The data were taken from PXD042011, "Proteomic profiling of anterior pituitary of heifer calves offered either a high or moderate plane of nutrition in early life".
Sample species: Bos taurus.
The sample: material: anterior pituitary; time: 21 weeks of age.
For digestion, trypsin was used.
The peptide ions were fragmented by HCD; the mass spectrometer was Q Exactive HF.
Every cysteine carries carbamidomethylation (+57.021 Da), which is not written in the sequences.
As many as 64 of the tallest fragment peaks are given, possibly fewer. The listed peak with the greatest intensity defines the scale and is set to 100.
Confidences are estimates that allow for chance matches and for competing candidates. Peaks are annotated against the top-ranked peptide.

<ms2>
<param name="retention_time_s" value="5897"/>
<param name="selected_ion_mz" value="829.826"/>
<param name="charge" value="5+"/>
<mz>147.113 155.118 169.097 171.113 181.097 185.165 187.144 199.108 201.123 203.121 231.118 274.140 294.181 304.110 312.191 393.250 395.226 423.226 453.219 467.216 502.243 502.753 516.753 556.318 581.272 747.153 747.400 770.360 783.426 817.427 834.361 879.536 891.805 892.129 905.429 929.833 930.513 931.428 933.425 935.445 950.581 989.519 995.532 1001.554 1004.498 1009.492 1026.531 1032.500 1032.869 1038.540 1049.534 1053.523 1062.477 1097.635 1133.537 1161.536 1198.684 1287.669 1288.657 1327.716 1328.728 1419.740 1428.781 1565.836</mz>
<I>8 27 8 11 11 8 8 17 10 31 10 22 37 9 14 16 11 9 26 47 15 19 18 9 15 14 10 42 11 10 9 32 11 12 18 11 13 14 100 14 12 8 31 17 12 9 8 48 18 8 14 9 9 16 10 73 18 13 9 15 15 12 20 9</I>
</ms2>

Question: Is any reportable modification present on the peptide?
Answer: Nope.

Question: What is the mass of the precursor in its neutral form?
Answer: 4144.094 Da, from (m/z − 1.00728) × 5.

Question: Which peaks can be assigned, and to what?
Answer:
y1 147.113
y2 294.181
y3 393.250
y4 556.318
y7 879.536
y8 950.581
y9 1097.635
y10 1198.684
y11 1327.716
y12 1428.781
y13 1565.836
y13^2 783.426
y23^2 1287.669
y24^3 891.805
y27^3 995.532
y28^3 1038.540
b2 231.118
b4 502.243
b7 770.360
b8 933.425
b8^2 467.216
b9 1032.500
b9^2 516.753
b10 1161.536
b10^2 581.272
a2 203.121
a8 905.429
a9 1004.498
a10 1133.537
internal AP 169.097
internal GL 171.113
internal PT-H2O 181.097
internal PT 199.108
internal VT 201.123
internal PTI 312.191
y11 iso1 1328.728

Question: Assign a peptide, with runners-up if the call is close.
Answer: VMDRPGNYVEPTIVTGLDHDASIVHTETFAPILYVFK (0.99)

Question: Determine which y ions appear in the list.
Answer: y1, y2, y3, y4, y7, y8, y9, y10, y11, y12, y13, y23, y24, y27 and y28.

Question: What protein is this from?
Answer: Alpha-aminoadipic semialdehyde dehydrogenase (ALDH7A1, Q2KJC9), residues 401 to 437.